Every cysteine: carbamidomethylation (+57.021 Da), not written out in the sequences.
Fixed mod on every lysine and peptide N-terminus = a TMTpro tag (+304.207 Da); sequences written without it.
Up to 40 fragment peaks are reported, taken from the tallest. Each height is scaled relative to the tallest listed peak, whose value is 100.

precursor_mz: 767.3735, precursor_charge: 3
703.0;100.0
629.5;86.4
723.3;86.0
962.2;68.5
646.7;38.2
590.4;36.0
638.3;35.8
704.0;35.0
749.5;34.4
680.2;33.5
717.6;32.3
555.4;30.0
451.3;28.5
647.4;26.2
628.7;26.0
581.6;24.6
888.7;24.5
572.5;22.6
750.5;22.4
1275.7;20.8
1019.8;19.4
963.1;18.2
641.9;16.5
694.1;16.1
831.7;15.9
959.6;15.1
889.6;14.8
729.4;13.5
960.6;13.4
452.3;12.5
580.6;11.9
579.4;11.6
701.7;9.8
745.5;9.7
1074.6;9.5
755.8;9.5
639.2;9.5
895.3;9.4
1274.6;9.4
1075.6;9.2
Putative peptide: NENLAAN[+0.9840]FLLQQNFDED, probability 20%; or NEN[+0.9840]LAANFLLQQNFDED, probability 20%; or N[+0.9840]ENLAANFLLQQNFDED, probability 15%
The site of the modification is ambiguous.
Measured neutral mass: 2299.099 Da
Fragment assignments, assuming the first:
590.4,b8^2
646.7,b9^2
831.7,b12^2
888.7,b13^2
895.3,y7
962.2,b14^2
1019.8,b15^2
1274.6,b9-18

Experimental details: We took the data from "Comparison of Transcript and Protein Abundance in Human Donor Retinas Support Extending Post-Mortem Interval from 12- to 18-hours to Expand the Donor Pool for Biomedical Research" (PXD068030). This one is from Homo sapiens. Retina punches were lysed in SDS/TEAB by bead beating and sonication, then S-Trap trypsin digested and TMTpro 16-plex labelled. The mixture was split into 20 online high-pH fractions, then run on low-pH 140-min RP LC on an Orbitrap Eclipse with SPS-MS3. Sample details: material: retina (macular punch inferior to fovea); mixed in multiplex: post-mortem interval 12 h and 18 h, 7 donors; fraction: high pH fraction 22% acetonitrile. Proteins were digested with trypsin. Run on Orbitrap Eclipse, fragmented with CID. Expect fragment mass errors of up to 0.5 m/z.